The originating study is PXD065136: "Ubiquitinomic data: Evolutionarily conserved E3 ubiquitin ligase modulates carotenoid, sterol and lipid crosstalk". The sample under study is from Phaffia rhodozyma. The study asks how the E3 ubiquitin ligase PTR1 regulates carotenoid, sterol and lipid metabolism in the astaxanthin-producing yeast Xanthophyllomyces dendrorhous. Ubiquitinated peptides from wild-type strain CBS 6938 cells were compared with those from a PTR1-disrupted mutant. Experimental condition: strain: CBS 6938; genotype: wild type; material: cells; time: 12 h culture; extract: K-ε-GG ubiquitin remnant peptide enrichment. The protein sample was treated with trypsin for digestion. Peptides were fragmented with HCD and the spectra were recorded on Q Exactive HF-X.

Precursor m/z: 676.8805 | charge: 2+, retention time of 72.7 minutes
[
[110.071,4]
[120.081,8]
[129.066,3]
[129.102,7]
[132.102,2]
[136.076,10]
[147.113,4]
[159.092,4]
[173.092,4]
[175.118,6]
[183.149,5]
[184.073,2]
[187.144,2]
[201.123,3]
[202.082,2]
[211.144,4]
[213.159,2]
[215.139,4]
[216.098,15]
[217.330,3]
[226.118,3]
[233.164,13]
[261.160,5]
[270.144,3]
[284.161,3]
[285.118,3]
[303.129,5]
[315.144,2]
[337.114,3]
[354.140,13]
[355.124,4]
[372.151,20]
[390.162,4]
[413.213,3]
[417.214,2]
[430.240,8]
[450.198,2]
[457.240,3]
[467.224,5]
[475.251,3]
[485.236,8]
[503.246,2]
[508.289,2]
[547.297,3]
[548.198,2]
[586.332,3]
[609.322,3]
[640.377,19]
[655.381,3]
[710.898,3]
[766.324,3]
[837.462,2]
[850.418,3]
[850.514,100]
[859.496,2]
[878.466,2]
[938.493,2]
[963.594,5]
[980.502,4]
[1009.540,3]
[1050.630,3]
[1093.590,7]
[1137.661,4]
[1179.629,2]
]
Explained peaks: y1 175.12, internal IP-CO 183.15, internal NS-H2O 184.07, internal SI 201.12, internal NS 202.08, internal IP 211.14, b2 216.10, b3-H2O 285.12, b3 303.13, b4-H2O 372.15, b4 390.16, y4-NH3 413.21, y4 430.24, a5 475.25, b5-H2O 485.24, b5 503.25, y6 640.38, y8 850.51, y9 963.59, y10 1050.63, y11 1137.66
Peptide: TNSSIPIPIPASR (99%)
Modifications: none
Theoretical neutral mass: 1351.7460 Da
Explained intensity: 57%
Backbone bonds with an ion: 7 of 12
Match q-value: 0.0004
Protein: Autophagy-related protein 11 (A0A0F7SK89)
Taxon: Phaffia rhodozyma
Precursor neutral mass: 1351.746 Da
Residues whose order the peaks leave open: T1-N2, P6-I7, P8-I9, P10-S12